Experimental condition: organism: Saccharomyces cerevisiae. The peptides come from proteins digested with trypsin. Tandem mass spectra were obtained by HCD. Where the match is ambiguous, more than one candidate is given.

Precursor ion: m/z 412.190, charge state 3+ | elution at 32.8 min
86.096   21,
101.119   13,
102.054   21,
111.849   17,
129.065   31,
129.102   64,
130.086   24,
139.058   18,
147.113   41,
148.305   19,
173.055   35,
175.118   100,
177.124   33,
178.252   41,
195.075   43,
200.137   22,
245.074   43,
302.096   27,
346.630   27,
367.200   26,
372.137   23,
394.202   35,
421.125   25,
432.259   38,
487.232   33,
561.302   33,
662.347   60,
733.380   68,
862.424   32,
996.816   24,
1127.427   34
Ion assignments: y1 (175.118); y3 (432.259); y4 (561.302); y5 (662.347); y6 (733.380); y6^2+ (367.200); y7 (862.424); b2 (129.065); y8-H2O^2+ (487.232); internal-GDE (302.096); E immonium (102.054)
Sequence: AGDEEATEEKR
Match probability: 99%
Explained intensity: 44%
Backbone bonds with an ion: 7 of 10
Stretches of unproven order: A1-G2, D3-E4, E9-K10